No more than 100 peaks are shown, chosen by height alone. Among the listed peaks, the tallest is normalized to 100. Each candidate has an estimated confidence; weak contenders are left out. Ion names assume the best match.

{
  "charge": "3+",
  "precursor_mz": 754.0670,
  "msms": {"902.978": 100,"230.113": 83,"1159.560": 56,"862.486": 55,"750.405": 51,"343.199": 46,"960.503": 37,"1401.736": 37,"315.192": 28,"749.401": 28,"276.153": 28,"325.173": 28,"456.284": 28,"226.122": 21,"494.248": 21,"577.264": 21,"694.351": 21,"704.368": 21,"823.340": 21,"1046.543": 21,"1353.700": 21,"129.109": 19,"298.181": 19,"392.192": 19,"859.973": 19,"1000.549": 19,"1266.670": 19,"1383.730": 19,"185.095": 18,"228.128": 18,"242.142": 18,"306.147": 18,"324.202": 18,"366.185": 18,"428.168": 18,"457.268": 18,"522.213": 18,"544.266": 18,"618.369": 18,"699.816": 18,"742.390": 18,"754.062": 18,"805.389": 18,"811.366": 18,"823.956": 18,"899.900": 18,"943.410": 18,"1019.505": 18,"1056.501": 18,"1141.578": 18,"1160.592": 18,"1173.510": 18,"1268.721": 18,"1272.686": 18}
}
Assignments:
- b3, 230.113
- y2, 276.153
- int SAF, 306.147
- b4, 343.199
- b5, 456.284
- y7, 749.401
- y13++, 750.405
- y8, 862.486
- y16++, 902.978
- y10-H2O, 1141.578
- y10, 1159.560
- y11, 1272.686
Peptide: TGALLSAFVQLC[Carbamidomethyl]HISTTLAEK [probable]
Modifications: carbamidomethylation on C12; Intensity explained: 38%; Bonds covered: 9 of 20; Measured neutral mass: 2259.179 Da; Stretches of unproven order: T1-A3, S6-F8, V9-Q10, C12-H13, S15-A19, E20-K21

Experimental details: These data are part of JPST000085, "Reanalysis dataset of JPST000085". The origin of the sample is Homo sapiens. iPSC (585A1) protein digest analysed without prefractionation on a 2-m monolithic silica C18 capillary column, TripleTOF 5600; searched with ProteinPilot, X!Tandem and Comet against UniProt/Swiss-Prot human, 1% FDR. Conditions of this sample: strain: 585A1 induced pluripotent stem cell line; material: cells. Proteins were proteolysed with trypsin. The peptides were measured on TripleTOF 5600.